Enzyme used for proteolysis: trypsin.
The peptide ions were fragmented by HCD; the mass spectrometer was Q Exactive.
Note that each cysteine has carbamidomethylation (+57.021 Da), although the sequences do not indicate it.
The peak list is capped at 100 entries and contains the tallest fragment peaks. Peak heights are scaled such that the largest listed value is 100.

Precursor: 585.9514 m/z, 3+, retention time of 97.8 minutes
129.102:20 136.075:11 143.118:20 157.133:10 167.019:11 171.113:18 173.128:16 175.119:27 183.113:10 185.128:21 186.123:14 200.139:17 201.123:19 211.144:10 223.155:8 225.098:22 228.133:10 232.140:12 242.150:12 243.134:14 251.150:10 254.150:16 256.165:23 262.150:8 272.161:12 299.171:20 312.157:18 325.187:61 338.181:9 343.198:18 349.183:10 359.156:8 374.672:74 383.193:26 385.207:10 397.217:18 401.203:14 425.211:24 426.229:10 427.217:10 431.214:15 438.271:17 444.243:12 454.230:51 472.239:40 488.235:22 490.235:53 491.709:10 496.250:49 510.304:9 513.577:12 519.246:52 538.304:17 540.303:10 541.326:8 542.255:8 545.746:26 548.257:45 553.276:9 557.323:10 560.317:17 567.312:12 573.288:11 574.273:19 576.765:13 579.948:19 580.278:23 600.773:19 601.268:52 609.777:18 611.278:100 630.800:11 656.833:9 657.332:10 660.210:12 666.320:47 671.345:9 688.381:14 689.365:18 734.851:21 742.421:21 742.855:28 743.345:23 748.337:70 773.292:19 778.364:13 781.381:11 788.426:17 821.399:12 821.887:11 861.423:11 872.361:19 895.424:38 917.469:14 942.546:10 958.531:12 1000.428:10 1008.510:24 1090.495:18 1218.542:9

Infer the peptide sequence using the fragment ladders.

A neutral mass of 1754.832 Da follows from the precursor at m/z 585.9514 with charge 3+.

Reading from the C-terminal end, the y series starts at water plus a proton (19.018):
y1 175.119: +156.101 = R
y2 262.150: +87.031 = S
y3 349.183: +87.033 = S
y4 496.250: +147.067 = F
y5 611.278: +115.028 = D
y6 748.337: +137.059 = H
y7 861.423: +113.086 = L/I
y9 1090.495: +229.072 = a gap that could be D + N
y10 1218.542: +128.047 = Q
Last y ion to whole peptide (MH+): 537.30 = an open gap

b series read N-terminus first; origin at a proton (1.007):
b2 201.123: +200.116 = a gap that could be L/I + S, or T + V
b4 425.211: +224.088 = a gap that could be H + S
b5 538.304: +113.093 = L/I
b7 781.381: +243.077 = a gap that could be D + Q, or E + N
b8 895.424: +114.043 = N
b9 1008.510: +113.086 = L/I

Given the precursor mass, the b ion at 781.381 and the y ion at 1090.495 break bonds that are 115.03 apart: a gap consistent with D

Result: [gap 200.116][gap 224.088]LQ[gap 115.03]NLHDFSSR, incomplete where a mass is shown. Leu and Ile weigh the same, so both are written L.

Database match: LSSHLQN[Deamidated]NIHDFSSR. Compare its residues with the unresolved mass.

LS accounts for the 200.116 gap (calc. 200.116).
SH accounts for the 224.088 gap (calc. 224.091).
N[Deamidated] accounts for the 115.03 gap (calc. 115.027).
Whole peptide: calculated 1754.834 Da, measured 1754.832.

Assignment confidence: high, 98%
What each peak is:
* 175.119 = y1
* 262.150 = y2
* 349.183 = y3
* 496.250 = y4
* 611.278 = y5
* 748.337 = y6
* 374.672 = y6++
* 861.423 = y7
* 431.214 = y7++
* 488.235 = y8++
* 1090.495 = y9
* 545.746 = y9++
* 1218.542 = y10
* 609.777 = y10++
* 666.320 = y11++
* 734.851 = y12++
* 490.235 = y12+++
* 778.364 = y13++
* 519.246 = y13+++
* 821.887 = y14++
* 548.257 = y14+++
* 201.123 = b2
* 425.211 = b4
* 538.304 = b5
* 781.381 = b7
* 895.424 = b8
* 1008.510 = b9
* 573.288 = b10++
* 630.800 = b11++
* 600.773 = y10-H2O++
* 601.268 = y10-NH3++
* 183.113 = b2-H2O
* 173.128 = a2
* 397.217 = a4
* 510.304 = a5
* 579.948 = precursor-H2O+++
* 580.278 = precursor-NH3+++
* 200.139 = int NI-CO
* 223.155 = int HL-CO
* 225.098 = int SH
* 228.133 = int NI
* 242.150 = int LQ
* 251.150 = int HL
* 338.181 = int SHL